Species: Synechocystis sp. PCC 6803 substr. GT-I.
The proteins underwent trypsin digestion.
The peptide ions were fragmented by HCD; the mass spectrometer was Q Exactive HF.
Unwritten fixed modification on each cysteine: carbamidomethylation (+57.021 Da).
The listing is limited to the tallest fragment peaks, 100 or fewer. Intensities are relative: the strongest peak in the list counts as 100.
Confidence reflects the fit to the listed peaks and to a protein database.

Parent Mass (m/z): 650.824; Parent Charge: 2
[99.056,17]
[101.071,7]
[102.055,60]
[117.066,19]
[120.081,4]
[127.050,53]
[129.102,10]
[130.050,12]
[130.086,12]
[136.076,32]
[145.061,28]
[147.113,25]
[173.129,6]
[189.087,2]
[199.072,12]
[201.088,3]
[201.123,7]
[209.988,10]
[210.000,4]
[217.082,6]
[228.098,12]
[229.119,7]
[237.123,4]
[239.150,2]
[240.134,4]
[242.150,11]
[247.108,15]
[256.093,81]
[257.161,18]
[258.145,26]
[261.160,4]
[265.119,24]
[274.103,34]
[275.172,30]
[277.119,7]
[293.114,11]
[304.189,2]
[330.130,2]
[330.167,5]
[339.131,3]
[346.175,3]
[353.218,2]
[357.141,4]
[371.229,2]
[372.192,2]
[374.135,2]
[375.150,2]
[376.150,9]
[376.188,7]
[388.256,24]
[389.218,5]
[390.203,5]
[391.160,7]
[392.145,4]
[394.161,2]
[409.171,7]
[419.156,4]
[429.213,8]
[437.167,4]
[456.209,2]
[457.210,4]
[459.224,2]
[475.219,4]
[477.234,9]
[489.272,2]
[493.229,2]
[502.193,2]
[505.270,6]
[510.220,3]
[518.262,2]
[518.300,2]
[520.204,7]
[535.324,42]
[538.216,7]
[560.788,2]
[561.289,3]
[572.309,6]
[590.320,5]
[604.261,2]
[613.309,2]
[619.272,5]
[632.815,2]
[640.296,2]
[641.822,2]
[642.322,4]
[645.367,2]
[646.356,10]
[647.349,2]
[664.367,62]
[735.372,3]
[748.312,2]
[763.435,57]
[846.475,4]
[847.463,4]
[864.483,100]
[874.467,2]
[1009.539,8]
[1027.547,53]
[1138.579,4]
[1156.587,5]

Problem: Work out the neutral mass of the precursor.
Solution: Take the m/z, subtract 1.00728, multiply what remains by 2, and you get 1299.633 Da.

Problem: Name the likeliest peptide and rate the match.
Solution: {"GSEYTVEFLQK": "very strong, 99%"}

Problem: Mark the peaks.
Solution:
immonium Q	101.07
immonium E	102.06
a2	117.07
immonium F	120.08
b2-H2O	127.05
y1-H2O	129.10
y1-NH3	130.09
immonium Y	136.08
b2	145.06
y1	147.11
TV-CO internal	173.13
SE-CO internal	189.09
SE-H2O internal	199.07
TV internal	201.12
SE internal	217.08
VE internal	229.12
YT-CO internal	237.12
LQ internal	242.15
YT-H2O internal	247.11
b3-H2O	256.09
y2-H2O	257.16
y2-NH3	258.15
FL internal	261.16
YT internal	265.12
b3	274.10
y2	275.17
EF internal	277.12
EY internal	293.11
TVE internal	330.17
y3-NH3	371.23
EFL-H2O internal	372.19
EYT-H2O internal	376.15
VEF internal	376.19
y3	388.26
FLQ internal	389.22
EFL internal	390.20
EYT internal	394.16
a4	409.17
b4-H2O	419.16
b4	437.17
TVEF internal	477.23
VEFL internal	489.27
EYTV internal	493.23
y8-H2O²⁺	505.27
a5	510.22
EFLQ internal	518.26
y4-NH3	518.30
b5-H2O	520.20
y4	535.32
b5	538.22
y10-H2O²⁺	613.31
b6-H2O	619.27
parent-H2O²⁺	641.82
y5-H2O	646.36
y5	664.37
b7-H2O	748.31
y6	763.44
y7-H2O	846.48
y7-NH3	847.46
y7	864.48
y8-H2O	1009.54
y8	1027.55
y9-H2O	1138.58
y9	1156.59

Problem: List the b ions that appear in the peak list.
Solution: b2, b3, b4 and b5.

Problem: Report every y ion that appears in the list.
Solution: y1, y2, y3, y4, y5, y6, y7, y8 and y9.

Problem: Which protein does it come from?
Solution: Nitrogen regulatory protein P-II (glnB, Q55247), residues 48 to 58.